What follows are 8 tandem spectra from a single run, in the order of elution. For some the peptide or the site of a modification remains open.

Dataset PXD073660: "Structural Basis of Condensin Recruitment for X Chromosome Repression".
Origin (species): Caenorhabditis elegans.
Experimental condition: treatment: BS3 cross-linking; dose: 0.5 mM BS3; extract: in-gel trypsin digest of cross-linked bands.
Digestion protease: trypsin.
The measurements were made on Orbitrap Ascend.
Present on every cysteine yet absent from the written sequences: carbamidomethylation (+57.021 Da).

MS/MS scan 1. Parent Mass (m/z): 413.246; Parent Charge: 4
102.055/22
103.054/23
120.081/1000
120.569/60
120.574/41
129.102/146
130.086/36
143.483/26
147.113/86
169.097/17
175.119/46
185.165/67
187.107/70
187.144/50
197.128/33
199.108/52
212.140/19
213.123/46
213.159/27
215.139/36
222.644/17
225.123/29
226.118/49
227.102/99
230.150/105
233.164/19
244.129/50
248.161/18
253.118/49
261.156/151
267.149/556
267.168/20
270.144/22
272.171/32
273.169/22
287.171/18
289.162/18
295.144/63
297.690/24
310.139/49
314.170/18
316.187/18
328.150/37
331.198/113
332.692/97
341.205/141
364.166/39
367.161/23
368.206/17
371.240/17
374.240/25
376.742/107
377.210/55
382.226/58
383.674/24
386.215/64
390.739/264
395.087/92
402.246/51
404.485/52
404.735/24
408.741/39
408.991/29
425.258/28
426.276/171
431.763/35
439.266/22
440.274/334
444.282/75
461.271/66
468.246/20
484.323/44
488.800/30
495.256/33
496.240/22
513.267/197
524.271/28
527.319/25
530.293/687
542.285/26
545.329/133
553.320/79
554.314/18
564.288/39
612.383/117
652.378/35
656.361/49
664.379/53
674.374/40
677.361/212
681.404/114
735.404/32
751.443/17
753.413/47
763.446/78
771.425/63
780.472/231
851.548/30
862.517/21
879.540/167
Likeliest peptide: no confident match

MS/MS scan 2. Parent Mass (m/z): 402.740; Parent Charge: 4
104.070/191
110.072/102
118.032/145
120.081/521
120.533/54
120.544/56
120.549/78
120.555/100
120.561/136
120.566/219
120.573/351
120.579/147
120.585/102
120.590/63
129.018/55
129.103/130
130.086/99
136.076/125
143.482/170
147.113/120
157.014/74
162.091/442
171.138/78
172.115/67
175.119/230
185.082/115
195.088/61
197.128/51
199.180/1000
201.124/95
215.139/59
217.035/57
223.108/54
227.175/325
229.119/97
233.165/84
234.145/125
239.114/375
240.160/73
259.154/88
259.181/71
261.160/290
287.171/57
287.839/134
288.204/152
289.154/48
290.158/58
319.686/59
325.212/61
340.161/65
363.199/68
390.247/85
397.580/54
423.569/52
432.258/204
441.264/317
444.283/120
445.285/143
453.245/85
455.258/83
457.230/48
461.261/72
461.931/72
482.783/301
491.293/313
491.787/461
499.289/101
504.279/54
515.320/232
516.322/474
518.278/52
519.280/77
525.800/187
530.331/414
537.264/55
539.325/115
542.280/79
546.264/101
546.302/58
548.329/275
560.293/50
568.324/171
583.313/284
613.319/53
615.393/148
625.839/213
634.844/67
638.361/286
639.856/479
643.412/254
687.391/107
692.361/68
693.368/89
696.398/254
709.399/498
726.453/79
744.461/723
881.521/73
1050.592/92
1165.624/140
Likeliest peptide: not identified

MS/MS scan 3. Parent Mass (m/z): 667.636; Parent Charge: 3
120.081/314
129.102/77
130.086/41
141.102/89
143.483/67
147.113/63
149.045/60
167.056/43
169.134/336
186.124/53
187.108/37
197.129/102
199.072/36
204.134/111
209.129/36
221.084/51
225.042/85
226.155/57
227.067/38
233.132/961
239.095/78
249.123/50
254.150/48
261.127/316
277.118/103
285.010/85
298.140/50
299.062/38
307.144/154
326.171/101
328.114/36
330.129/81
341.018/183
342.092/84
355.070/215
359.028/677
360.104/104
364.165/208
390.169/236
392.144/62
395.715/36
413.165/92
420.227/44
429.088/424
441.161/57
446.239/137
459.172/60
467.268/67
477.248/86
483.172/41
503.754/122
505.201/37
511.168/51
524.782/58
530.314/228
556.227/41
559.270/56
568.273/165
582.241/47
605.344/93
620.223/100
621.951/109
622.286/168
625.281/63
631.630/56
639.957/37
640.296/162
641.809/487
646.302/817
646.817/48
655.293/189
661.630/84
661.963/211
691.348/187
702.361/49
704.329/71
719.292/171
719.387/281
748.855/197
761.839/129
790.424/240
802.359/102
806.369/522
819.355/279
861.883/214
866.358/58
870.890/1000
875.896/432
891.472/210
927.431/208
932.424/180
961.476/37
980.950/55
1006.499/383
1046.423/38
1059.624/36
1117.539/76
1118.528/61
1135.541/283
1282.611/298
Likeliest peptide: no reliable match

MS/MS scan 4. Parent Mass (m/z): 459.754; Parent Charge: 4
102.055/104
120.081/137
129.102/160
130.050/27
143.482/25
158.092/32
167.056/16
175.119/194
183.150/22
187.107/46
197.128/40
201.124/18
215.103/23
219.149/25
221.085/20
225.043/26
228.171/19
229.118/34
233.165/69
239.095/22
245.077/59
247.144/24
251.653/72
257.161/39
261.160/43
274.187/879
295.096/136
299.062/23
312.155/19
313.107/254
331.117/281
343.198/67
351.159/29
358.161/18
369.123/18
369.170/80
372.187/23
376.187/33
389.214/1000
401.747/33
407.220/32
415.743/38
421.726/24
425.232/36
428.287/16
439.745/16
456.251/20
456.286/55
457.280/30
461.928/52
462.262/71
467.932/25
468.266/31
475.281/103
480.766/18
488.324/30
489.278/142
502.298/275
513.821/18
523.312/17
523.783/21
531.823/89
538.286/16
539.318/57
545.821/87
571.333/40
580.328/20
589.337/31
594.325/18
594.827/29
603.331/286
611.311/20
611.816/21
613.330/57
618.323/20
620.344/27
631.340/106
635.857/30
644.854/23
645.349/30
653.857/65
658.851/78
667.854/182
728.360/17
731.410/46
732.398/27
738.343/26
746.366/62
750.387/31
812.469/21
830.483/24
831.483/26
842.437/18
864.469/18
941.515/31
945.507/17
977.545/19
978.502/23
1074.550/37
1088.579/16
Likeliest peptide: KVDLM(ox)KVFLDEIDVR
How sure: 99%
Next best: none found
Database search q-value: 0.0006
Labelled peaks: {"102.055": "imm E", "120.081": "imm F", "158.092": "y1-NH3", "175.119": "y1", "187.107": "internal-VD-CO", "201.124": "internal-DL-CO", "215.103": "internal-VD", "219.149": "internal-VF-CO", "228.171": "b2", "229.118": "internal-DL", "233.165": "internal-FL-CO", "245.077": "internal-DE", "247.144": "internal-VF", "251.653": "y4²⁺", "257.161": "y2-NH3", "261.160": "internal-FL", "274.187": "y2", "343.198": "b3", "358.161": "internal-LDE", "372.187": "y3-NH3", "376.187": "internal-FLD", "389.214": "y3", "415.743": "b7²⁺", "428.287": "a4", "456.286": "b4", "480.766": "b8-NH3²⁺", "488.324": "internal-KVFL", "489.278": "b8²⁺", "502.298": "y4", "539.318": "b5-CH4SO", "545.821": "b9²⁺", "594.325": "b10-H2O²⁺", "603.331": "b10²⁺", "613.330": "y5-H2O", "631.340": "y5", "658.851": "b11-H2O²⁺", "667.854": "b11²⁺", "728.360": "y6-H2O", "731.410": "b6", "746.366": "y6", "812.469": "b7-H2O", "830.483": "b7", "831.483": "b7 M+1", "977.545": "b8"}

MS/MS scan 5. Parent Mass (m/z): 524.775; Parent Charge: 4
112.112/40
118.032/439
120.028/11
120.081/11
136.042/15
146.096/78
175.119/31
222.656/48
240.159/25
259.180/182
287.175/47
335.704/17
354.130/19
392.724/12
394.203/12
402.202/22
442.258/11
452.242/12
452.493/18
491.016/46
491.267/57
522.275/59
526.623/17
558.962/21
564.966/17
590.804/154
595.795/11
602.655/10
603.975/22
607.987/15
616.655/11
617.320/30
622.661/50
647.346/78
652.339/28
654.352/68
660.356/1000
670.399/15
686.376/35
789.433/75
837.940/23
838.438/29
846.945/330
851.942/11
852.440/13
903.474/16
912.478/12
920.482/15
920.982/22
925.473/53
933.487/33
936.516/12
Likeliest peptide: no confident match

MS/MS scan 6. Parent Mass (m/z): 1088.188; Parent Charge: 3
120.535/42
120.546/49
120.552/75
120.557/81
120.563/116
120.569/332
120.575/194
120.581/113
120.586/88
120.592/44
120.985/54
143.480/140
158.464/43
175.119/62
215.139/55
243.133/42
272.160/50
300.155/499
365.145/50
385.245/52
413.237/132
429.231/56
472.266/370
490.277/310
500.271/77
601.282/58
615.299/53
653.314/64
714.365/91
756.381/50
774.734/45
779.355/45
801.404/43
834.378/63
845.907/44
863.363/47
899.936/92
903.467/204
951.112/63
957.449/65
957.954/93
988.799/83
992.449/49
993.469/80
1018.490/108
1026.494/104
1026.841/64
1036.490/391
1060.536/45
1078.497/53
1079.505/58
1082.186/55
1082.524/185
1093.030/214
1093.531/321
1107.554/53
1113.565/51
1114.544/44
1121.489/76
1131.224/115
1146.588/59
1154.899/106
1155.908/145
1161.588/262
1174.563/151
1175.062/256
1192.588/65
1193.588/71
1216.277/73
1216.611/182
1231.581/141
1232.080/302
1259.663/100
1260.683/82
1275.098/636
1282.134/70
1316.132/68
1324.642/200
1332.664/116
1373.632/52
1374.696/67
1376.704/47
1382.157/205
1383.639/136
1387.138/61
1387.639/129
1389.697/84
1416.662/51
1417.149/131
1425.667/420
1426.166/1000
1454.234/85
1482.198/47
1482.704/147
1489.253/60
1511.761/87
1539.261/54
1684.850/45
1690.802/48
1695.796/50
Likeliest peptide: unidentified

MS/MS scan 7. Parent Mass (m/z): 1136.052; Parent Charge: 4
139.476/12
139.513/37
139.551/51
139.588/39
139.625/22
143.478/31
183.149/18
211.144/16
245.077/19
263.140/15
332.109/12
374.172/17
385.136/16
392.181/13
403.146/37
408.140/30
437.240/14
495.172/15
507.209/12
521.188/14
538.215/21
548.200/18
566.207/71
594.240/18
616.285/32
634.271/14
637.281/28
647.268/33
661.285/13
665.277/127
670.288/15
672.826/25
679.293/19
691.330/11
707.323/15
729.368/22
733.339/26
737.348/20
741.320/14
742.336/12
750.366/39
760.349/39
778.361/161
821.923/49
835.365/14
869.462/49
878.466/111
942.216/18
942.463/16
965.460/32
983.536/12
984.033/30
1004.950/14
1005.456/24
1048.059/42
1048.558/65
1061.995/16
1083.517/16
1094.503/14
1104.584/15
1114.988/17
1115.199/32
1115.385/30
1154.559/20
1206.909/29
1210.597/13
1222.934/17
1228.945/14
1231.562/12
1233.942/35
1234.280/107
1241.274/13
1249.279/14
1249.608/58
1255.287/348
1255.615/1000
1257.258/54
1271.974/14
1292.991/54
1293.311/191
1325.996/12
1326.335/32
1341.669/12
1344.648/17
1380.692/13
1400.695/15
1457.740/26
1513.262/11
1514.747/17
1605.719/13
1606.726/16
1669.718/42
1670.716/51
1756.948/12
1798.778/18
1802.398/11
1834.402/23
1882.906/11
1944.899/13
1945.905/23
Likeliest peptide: ASDEYVLPPLEANDLDEHLIGKLPIEPNEMDQTLANM(ox)FDK
How sure: 90%
Next best: none found
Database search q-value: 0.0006
Labelled peaks: {"332.109": "internal-SDE", "385.136": "b4-H2O", "392.181": "y3-NH3", "403.146": "b4", "408.140": "internal-DEY", "437.240": "internal-PPLE", "495.172": "internal-SDEY", "507.209": "internal-DEYV", "538.215": "a5", "548.200": "b5-H2O", "566.207": "b5", "637.281": "a6", "647.268": "b6-H2O", "665.277": "b6", "670.288": "y5", "741.320": "y6", "750.366": "a7", "760.349": "b7-H2O", "778.361": "b7", "835.365": "y14²⁺", "1004.950": "b18²⁺", "1005.456": "b18²⁺ M+1", "1083.517": "y9", "1115.199": "b30³⁺", "1210.597": "b22²⁺", "1222.934": "y32³⁺", "1255.287": "y33³⁺", "1255.615": "y33³⁺ M+1", "1292.991": "y34³⁺", "1325.996": "y35³⁺", "1326.335": "y35³⁺ M+1", "1605.719": "y14-CH4SO", "1606.726": "y14-CH4SO M+1", "1669.718": "y14", "1670.716": "y14 M+1", "1798.778": "y15", "1944.899": "y17-CH4SO", "1945.905": "y17-CH4SO M+1"}

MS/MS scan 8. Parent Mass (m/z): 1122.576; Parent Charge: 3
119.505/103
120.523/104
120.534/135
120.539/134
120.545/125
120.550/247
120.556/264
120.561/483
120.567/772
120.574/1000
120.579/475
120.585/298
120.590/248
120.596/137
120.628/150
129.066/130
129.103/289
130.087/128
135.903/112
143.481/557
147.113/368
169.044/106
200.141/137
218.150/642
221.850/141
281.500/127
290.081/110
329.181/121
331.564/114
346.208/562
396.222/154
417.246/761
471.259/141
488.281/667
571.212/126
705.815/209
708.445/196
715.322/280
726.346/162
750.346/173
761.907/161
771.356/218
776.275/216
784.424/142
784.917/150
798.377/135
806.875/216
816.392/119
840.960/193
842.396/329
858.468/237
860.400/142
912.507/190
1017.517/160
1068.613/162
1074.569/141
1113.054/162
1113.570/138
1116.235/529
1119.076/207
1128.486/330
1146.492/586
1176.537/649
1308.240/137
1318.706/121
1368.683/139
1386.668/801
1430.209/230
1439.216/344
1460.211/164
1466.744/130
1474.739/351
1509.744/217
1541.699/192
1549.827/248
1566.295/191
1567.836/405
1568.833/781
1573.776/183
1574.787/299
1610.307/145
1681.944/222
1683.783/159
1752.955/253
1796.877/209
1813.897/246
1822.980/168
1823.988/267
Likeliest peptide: not identified